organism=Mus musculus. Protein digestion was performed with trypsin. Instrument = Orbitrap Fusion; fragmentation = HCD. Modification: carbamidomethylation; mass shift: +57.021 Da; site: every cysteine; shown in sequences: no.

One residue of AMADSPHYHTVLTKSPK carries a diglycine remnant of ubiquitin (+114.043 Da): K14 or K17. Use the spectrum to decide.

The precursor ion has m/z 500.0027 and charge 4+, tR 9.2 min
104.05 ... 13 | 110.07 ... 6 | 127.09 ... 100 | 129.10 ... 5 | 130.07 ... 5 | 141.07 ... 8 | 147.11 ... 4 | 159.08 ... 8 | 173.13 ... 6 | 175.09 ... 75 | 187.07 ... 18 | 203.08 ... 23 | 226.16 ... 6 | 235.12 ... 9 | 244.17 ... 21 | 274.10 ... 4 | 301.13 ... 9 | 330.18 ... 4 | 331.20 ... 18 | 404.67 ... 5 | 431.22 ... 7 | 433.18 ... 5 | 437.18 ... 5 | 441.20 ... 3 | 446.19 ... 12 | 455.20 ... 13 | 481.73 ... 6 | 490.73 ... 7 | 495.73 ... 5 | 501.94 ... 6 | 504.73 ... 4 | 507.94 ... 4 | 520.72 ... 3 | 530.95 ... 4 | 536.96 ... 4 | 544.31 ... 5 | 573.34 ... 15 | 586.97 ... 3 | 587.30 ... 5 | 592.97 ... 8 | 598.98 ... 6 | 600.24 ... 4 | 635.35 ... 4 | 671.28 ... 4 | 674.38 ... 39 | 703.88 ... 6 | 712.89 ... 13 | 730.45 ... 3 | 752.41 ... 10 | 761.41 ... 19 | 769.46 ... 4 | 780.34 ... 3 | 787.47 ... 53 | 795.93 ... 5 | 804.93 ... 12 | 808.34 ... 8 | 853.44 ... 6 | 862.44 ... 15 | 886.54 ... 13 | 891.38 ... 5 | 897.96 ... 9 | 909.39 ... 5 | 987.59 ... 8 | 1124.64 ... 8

site: K14 | peptide: AMADSPHYHTVLTK[GG]SPK. When tested against y1 at 147.11, y2 at 244.17 and y3 at 331.20, the placement at K14 holds and the placement at K17 does not.

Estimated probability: 99%
Peaks accounted for:
m/z 175.09: a2
m/z 787.47: y6
m/z 674.38: y5
m/z 203.08: b2
m/z 244.17: y2
m/z 761.41: y12++
m/z 331.20: y3
m/z 187.07: internal-AD
m/z 862.44: y14++
m/z 573.34: y4
m/z 712.89: y11++
m/z 104.05: immonium M
m/z 886.54: y7
m/z 804.93: y13++
m/z 752.41: y12-H2O++
m/z 897.96: y15++
m/z 235.12: internal-PH
m/z 301.13: internal-HY
m/z 987.59: y8
m/z 159.08: internal-AD-CO
m/z 1124.64: y9
m/z 431.22: internal-TK[GG]S
m/z 226.16: y2-H2O
m/z 598.98: y15+++
m/z 853.44: y14-H2O++
m/z 703.88: y11-H2O++
m/z 110.07: immonium H
m/z 437.18: b8++
m/z 795.93: y13-H2O++
m/z 129.10: y1-H2O
m/z 544.31: internal-LTK[GG]S
m/z 769.46: y6-H2O
m/z 147.11: y1
m/z 635.35: y10-H2O++
m/z 507.94: y12+++
m/z 330.18: internal-K[GG]S
m/z 536.96: y13+++